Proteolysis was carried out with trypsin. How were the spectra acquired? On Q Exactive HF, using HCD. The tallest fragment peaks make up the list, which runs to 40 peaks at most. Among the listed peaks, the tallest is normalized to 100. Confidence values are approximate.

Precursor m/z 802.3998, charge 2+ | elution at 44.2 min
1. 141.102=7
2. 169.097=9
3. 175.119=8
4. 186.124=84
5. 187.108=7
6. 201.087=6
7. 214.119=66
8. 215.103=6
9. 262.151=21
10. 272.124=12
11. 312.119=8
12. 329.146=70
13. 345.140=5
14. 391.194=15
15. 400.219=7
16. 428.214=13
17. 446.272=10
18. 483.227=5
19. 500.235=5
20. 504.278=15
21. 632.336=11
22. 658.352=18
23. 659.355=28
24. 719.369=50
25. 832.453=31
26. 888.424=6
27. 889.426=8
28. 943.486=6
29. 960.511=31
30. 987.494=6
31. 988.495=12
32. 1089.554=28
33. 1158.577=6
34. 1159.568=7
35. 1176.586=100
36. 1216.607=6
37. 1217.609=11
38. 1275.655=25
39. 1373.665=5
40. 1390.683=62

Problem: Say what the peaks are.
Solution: 175.119 y1 | 262.151 y2 | 391.194 y3 | 504.278 y4 | 632.336 y5 | 719.369 y6 | 832.453 y7 | 960.511 y8 | 1089.554 y9 | 1176.586 y10 | 1275.655 y11 | 1390.683 y12 | 214.119 b2 | 329.146 b3 | 428.214 b4 | 943.486 y8-NH3 | 1158.577 y10-H2O | 1159.568 y10-NH3 | 1373.665 y12-NH3 | 312.119 b3-NH3 | 186.124 a2 | 400.219 a4 | 169.097 int(VS-H2O) | 187.108 int(VS) | 215.103 int(VD) | 345.140 int(SEQ)

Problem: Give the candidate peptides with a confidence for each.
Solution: NVDVSEQLSQLESR, secure, 99%

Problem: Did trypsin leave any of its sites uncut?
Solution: Zero missed sites.

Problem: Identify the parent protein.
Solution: Acetyl-coenzyme A carboxylase carboxyl transferase subunit alpha (accA, P74638), residues 35 to 48.

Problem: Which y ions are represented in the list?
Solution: y1, y2, y3, y4, y5, y6, y7, y8, y9, y10, y11 and y12.